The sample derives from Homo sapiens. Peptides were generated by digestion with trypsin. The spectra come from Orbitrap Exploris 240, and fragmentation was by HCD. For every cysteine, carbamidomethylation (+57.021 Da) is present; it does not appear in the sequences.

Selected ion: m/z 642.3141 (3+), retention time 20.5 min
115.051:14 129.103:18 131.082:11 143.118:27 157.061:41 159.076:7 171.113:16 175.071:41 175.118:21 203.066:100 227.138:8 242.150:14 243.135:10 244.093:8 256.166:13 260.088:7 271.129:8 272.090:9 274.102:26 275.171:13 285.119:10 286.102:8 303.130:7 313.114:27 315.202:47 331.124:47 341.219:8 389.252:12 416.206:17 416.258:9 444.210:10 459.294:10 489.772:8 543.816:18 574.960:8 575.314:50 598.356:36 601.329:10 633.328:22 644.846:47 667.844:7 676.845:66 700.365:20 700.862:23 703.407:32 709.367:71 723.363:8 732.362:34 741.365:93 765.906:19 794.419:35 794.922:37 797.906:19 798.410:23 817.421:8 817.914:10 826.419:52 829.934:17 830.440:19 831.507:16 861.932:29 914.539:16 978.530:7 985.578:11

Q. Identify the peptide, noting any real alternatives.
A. SDAGLESDTAM[Oxidation]KKGETLR
Estimated probability: 99%

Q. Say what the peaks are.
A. 143.12 [GL-CO internal] | 171.11 [GL internal] | 175.07 [a2] | 175.12 [y1] | 203.07 [b2] | 242.15 [AGL internal] | 243.14 [LE internal] | 244.09 [DAG internal] | 274.10 [b3] | 303.13 [a4] | 313.11 [b4-H2O] | 331.12 [b4] | 389.25 [y3] | 416.26 [y7(2+)] | 444.21 [b5] | 489.77 [y8(2+)] | 574.96 [y16(3+)] | 575.31 [y5] | 601.33 [y11-CH4SO(2+)] | 633.33 [y11(2+)] | 644.85 [y12-CH4SO(2+)] | 667.84 [y12-H2O(2+)] | 676.85 [y12(2+)] | 703.41 [y6] | 709.37 [y13-CH4SO(2+)] | 732.36 [y13-H2O(2+)] | 741.37 [y13(2+)] | 765.91 [y14-CH4SO(2+)] | 794.42 [y15-CH4SO(2+)] | 794.92 [y15-CH4SO(2+) iso1] | 797.91 [y14(2+)] | 798.41 [y14(2+) iso1] | 817.42 [y15-H2O(2+)] | 817.91 [y15-NH3(2+)] | 826.42 [y15(2+)] | 829.93 [y16-CH4SO(2+)] | 830.44 [y16-CH4SO(2+) iso1] | 831.51 [y7] | 861.93 [y16(2+)] | 914.54 [y8-CH4SO] | 978.53 [y8] | 985.58 [y9-CH4SO]